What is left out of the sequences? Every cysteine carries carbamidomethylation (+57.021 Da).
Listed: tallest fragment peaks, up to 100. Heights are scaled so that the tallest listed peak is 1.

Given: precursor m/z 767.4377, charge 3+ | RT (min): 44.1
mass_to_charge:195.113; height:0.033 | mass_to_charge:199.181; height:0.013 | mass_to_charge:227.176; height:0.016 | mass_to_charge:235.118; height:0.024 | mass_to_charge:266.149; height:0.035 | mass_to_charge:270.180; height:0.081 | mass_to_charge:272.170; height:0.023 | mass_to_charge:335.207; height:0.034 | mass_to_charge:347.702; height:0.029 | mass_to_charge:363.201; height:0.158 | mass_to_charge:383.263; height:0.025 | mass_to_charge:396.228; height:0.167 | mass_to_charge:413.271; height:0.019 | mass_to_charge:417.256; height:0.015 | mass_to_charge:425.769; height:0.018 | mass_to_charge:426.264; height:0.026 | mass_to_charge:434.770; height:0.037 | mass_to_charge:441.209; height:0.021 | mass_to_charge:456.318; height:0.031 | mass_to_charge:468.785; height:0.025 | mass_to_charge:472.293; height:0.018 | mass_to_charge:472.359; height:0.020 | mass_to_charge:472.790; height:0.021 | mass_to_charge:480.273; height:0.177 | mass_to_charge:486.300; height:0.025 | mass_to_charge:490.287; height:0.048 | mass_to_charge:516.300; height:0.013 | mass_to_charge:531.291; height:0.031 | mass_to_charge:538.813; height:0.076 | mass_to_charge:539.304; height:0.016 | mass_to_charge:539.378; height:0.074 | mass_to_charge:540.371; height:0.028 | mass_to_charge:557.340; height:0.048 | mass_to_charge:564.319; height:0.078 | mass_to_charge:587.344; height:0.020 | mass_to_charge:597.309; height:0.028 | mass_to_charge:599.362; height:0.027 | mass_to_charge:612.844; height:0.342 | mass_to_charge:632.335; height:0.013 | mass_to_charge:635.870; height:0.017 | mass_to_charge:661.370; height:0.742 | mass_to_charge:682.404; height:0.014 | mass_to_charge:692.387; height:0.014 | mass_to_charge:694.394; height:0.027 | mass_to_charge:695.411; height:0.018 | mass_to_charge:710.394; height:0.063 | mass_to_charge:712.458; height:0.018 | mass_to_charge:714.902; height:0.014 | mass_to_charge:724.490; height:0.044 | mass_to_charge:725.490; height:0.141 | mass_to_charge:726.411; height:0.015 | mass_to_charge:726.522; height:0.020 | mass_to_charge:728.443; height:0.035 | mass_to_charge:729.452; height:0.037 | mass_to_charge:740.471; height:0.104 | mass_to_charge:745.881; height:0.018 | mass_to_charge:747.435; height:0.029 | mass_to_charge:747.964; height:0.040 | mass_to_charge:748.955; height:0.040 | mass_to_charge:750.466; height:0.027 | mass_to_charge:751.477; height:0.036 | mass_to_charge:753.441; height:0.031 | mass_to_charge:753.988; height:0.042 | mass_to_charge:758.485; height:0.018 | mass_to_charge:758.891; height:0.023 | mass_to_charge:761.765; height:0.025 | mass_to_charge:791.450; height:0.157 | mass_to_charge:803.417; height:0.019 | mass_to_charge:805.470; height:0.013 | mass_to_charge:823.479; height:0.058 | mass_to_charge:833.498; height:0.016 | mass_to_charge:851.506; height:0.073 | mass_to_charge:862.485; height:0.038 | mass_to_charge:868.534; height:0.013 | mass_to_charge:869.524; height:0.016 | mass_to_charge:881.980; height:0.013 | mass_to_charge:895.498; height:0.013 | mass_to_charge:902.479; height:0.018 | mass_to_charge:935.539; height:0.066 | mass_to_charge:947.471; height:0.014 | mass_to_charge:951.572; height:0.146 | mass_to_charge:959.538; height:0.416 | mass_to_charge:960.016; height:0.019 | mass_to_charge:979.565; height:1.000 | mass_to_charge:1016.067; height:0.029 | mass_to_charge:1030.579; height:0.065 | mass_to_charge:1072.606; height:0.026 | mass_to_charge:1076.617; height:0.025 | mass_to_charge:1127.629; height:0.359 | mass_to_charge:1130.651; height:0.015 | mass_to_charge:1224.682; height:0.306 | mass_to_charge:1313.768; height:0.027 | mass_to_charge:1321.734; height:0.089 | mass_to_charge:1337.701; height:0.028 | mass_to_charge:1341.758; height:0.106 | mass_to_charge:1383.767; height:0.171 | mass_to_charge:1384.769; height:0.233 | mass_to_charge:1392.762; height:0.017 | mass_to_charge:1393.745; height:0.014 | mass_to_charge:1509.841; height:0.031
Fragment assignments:
272.170 y2 +PR
486.300 y4 +TL
557.340 y5 +A
694.394 y6 +H
347.702 y6++
791.450 y7 +P
396.228 y7++
862.485 y8 +A
959.538 y9 +P
480.273 y9++
1030.579 y10 +A
1127.629 y11 +P
564.319 y11++
1224.682 y12 +P
612.844 y12++
1321.734 y13 +P
661.370 y13++
1016.067 y19++
1072.606 y20++ +I
270.180 b2 +[+43.0058]-II
383.263 b3 +L
750.466 b6 +RPN
851.506 b7 +T
979.565 b8 +Q
490.287 b8++
1076.617 b9 +P
538.813 b9++
587.344 b10++ +P
635.870 b11++ +P
1341.758 b12 +A
1509.841 b14 +PA
833.498 b7-H2O
417.256 b7-H2O++
951.572 a8
1313.768 a12
761.765 precursor-NH3+++
195.113 internal PP
199.181 internal IL-CO
227.176 internal IL
235.118 internal PH
266.149 internal PPA
363.201 internal PPPA
441.209 internal PNTQ
531.291 internal PPPAPA
Proposed peptide: [+43.0058]-IILRPNTQPPPAPAPHATLPR
Confidence: 0.99
Mods: carbamylation on the N-terminus
Formula: C104H170N32O27
Calculated monoisotopic mass: 2299.2913 Da
Intensity explained: 72%
From protein: Fatty acid synthase (FASN, P49327)
Position in protein: 402-422
Protein's organism: Homo sapiens
Precursor neutral mass: 2299.291 Da

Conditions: The sample material stems from Homo sapiens. Sample conditions: strain: BT-474; material: cultured breast cancer cells; extract: full proteome, hydrophilic strong anion exchange fractionation; fraction: 1. For these spectra the fragmentation method was HCD.